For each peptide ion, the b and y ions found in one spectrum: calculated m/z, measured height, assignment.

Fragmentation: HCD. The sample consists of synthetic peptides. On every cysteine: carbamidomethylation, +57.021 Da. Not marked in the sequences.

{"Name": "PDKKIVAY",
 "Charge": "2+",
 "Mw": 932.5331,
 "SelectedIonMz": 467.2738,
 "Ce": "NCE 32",
 "peaks": [[182.081,999,"y1"],[213.087,280,"b2"],[253.118,559,"y2"],[291.684,30,"b5++"],[341.182,180,"b3"],[341.218,140,"b6++"],[352.187,20,"y3"],[361.234,30,"y6++"],[376.737,430,"b7++"],[418.747,50,"y7++"],[469.277,160,"b4"],[582.361,250,"b5"],[593.366,100,"y5"],[681.429,290,"b6"],[721.461,200,"y6"],[752.466,170,"b7"],[836.488,200,"y7"]]}

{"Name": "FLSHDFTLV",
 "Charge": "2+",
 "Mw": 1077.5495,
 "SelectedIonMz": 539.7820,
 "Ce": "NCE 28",
 "peaks": [[118.086,500,"y1"],[231.170,290,"y2"],[261.160,80,"b2"],[374.177,20,"b6++"],[424.701,70,"b7++"],[481.243,40,"b8++"],[485.251,40,"b4"],[600.278,120,"b5"],[747.346,210,"b6"],[818.404,80,"y7"],[848.394,999,"b7"],[931.488,20,"y8"],[961.478,390,"b8"]]}

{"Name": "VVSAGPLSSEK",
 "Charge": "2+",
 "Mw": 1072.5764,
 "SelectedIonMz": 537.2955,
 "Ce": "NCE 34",
 "peaks": [[147.113,120,"y1"],[199.144,340,"b2"],[286.176,60,"b3"],[330.682,20,"y6++"],[359.193,30,"y7++"],[363.187,60,"y3"],[450.219,180,"y4"],[563.304,30,"y5"],[660.356,160,"y6"],[717.378,330,"y7"],[788.415,170,"y8"],[875.447,999,"y9"],[974.515,80,"y10"]]}

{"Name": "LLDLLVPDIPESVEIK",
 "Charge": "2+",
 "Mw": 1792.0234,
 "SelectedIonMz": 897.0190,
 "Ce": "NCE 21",
 "peaks": [[227.175,20,"b2"],[342.202,100,"b3"],[389.239,20,"y3"],[455.286,160,"b4"],[568.370,290,"b5"],[613.337,10,"y11++"],[667.439,629,"b6"],[801.435,60,"y7"],[914.519,20,"y8"],[992.603,20,"b9"],[1029.546,10,"y9"],[1126.599,999,"y10"],[1225.667,170,"y11"],[1338.751,40,"y12"]]}

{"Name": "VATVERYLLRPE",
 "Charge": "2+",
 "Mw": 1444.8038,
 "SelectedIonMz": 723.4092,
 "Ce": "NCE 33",
 "peaks": [[148.060,80,"y1"],[171.113,170,"b2"],[245.113,599,"y2"],[272.160,160,"b3"],[371.229,20,"b4"],[401.214,150,"y3"],[473.777,360,"y7++"],[514.298,90,"y4"],[538.298,60,"y8++"],[601.356,999,"b10++"],[627.382,100,"y5"],[638.356,70,"y10++"],[649.883,90,"b11++"],[656.373,80,"b6"],[673.875,40,"y11++"],[790.446,210,"y6"],[819.436,30,"b7"],[932.520,100,"b8"],[946.547,30,"y7"],[1045.604,130,"b9"]]}

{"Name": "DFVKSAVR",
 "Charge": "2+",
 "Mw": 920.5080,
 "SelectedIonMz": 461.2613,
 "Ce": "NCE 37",
 "peaks": [[175.119,370,"y1"],[263.103,549,"b2"],[274.187,40,"y2"],[280.679,150,"y5++"],[330.214,80,"y6++"],[345.224,120,"y3"],[362.171,20,"b3"],[403.748,70,"y7++"],[432.257,989,"y4"],[560.352,999,"y5"],[659.420,390,"y6"]]}

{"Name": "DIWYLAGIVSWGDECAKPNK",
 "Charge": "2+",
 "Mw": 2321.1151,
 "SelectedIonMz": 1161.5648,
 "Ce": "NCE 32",
 "peaks": [[229.118,120,"b2"],[261.156,40,"y2"],[358.208,410,"y3"],[415.198,999,"b3"],[486.303,120,"y4"],[557.341,30,"y5"],[578.261,599,"b4"],[691.345,230,"b5"],[717.371,120,"y6"],[762.382,150,"b6"],[780.877,30,"y14++"],[816.396,120,"y15++"],[819.404,350,"b7"],[846.414,190,"y7"],[872.938,40,"y16++"],[932.488,150,"b8"],[961.441,30,"y8"],[1018.462,330,"y9"],[1204.542,200,"y10"],[1291.574,559,"y11"],[1390.642,559,"y12"],[1503.726,120,"y13"],[1560.748,490,"y14"],[1631.785,300,"y15"],[1744.869,170,"y16"]]}

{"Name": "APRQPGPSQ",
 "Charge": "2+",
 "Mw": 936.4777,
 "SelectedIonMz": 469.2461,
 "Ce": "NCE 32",
 "peaks": [[147.076,649,"y1"],[304.169,330,"b6++"],[325.198,240,"b3"],[331.161,370,"y3"],[352.696,160,"b7++"],[388.183,120,"y4"],[396.212,130,"b8++"],[433.728,290,"y8++"],[453.257,330,"b4"],[485.235,310,"y5"],[550.310,80,"b5"],[607.331,999,"b6"],[769.395,150,"y7"],[791.416,250,"b8"]]}

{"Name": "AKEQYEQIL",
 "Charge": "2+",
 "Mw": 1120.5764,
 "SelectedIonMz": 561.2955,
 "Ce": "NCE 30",
 "peaks": [[132.102,579,"y1"],[200.139,140,"b2"],[245.186,310,"y2"],[329.182,50,"b3"],[373.245,20,"y3"],[375.177,140,"b6++"],[439.206,150,"b7++"],[457.241,120,"b4"],[495.748,70,"b8++"],[620.304,170,"b5"],[749.346,290,"b6"],[877.405,999,"b7"],[990.489,270,"b8"]]}

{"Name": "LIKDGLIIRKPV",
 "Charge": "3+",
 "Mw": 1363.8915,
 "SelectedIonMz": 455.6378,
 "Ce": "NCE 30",
 "peaks": [[118.086,20,"y1"],[215.139,150,"y2"],[227.175,70,"b2"],[306.713,60,"y5++"],[343.234,10,"y3"],[363.255,40,"y6++"],[448.308,70,"y8++"],[470.297,20,"b4"],[499.335,80,"y4"],[505.821,200,"y9++"],[511.840,20,"b9++"],[527.319,40,"b5"],[569.869,999,"y10++"],[575.887,20,"b10++"],[612.419,190,"y5"],[626.411,200,"y11++"],[640.403,70,"b6"],[725.503,110,"y6"],[753.487,10,"b7"],[895.609,90,"y8"],[1010.636,110,"y9"]]}